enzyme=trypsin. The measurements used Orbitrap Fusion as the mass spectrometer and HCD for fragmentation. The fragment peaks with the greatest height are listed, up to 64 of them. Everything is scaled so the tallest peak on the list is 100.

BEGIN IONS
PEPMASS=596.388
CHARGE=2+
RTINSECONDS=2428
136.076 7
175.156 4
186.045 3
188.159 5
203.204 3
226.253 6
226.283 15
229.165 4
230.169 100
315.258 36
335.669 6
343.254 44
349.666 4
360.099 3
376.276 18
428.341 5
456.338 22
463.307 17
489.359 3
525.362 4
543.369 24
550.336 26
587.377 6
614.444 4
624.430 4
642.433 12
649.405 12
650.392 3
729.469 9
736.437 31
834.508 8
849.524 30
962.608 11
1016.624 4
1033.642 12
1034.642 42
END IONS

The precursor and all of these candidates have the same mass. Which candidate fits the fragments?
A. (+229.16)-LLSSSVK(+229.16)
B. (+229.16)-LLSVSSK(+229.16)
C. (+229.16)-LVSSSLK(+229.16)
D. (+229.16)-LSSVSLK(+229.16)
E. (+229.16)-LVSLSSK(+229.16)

Answer: B, (+229.16)-LLSVSSK(+229.16). Count the b and y ions that match: 7 for A, 11 for B, 4 for C, 4 for D and 7 for E.

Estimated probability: 99%
Peak labels:
230.169: intact tag
315.258: a1
343.254: b1
376.276: y1
428.341: a2
456.338: b2
463.307: y2
525.362: b3-H2O
543.369: b3
550.336: y3
587.377: precursor-H2O++
614.444: a4
624.430: b4-H2O
642.433: b4
649.405: y4
729.469: b5
736.437: y5
849.524: y6